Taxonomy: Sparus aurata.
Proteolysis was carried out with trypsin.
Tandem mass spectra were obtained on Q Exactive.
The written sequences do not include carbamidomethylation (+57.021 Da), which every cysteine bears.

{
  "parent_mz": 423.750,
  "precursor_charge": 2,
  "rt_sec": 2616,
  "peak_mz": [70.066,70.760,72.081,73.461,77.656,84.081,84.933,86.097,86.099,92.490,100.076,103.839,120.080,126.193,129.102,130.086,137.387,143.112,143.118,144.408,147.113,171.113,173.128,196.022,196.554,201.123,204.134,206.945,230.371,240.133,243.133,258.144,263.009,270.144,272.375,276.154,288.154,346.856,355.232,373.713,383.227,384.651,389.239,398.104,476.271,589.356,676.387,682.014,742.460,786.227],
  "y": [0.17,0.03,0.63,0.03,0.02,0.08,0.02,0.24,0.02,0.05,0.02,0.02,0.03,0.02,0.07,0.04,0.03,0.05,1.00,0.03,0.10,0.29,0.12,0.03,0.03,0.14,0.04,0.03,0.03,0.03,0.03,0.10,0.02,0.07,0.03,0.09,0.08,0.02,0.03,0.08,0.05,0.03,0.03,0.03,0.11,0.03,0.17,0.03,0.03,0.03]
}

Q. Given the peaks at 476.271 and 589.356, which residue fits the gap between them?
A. That is a gap of 113.085, so it matches leucine or isoleucine (L/I) (residue mass 113.084).

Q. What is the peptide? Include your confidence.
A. {"AVSLSLEK": 0.99}

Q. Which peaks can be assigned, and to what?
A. imm(V) 72.081, imm(K-NH3) 84.081, imm(L/I) 86.097, y1-H2O 129.102, y1-NH3 130.086, a2 143.118, y1 147.113, b2 171.113, internal SL-CO 173.128, internal SL 201.123, b3-H2O 240.133, internal LE 243.133, b3 258.144, internal SLS-H2O 270.144, y2 276.154, internal SLS 288.154, y3 389.239, y4 476.271, y5 589.356, y6 676.387